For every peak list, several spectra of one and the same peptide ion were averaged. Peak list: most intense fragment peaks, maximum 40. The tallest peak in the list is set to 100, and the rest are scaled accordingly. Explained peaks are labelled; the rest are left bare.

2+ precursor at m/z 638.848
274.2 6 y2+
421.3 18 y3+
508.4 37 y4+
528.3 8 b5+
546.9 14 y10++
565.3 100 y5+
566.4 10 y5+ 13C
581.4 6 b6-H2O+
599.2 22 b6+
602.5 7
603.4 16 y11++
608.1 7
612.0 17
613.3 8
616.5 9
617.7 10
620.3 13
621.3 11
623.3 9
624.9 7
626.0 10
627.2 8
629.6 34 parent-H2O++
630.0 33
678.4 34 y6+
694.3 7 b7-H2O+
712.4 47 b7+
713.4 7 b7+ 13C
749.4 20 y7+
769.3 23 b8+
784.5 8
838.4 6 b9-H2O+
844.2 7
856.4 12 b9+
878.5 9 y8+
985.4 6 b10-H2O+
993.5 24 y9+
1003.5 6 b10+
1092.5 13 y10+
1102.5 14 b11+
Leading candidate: ALVDEAIGSFVR
Confidence: 0.99
Could also be: none found
Elemental formula: C57H93N15O18 | Intensity explained: 75% | Cleavages seen: 11 of 11 | Species: Schizosaccharomyces pombe | Order not shown by the fragments: none

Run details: Source species: Schizosaccharomyces pombe. Fragmentation = CID. Fragment tolerance: 0.5 m/z.